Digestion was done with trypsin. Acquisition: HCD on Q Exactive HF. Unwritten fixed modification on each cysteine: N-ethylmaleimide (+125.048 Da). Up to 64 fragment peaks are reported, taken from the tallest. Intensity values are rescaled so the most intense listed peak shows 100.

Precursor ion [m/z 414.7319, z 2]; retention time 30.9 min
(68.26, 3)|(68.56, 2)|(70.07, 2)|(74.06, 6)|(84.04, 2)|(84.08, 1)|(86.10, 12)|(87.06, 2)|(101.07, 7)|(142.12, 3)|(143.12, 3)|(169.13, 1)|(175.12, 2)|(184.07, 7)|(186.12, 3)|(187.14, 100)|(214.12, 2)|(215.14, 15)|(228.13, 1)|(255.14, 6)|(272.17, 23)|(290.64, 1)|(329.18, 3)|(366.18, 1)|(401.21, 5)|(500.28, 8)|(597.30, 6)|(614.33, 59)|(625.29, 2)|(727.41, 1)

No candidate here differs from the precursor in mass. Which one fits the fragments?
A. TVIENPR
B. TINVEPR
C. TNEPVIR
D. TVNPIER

The answer is TINVEPR, option B.

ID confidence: 99%
Peak assignments: 70.07 (imm P) | 74.06 (a_1) | 84.04 (imm E-H2O) | 86.10 (imm L/I) | 87.06 (imm N) | 175.12 (y_1) | 186.12 (internal NV-CO) | 187.14 (a_2) | 214.12 (internal NV) | 215.14 (b_2) | 228.13 (internal IN) | 255.14 (y_2-NH3) | 272.17 (y_2) | 329.18 (b_3) | 401.21 (y_3) | 500.28 (y_4) | 597.30 (y_5-NH3) | 614.33 (y_5) | 727.41 (y_6)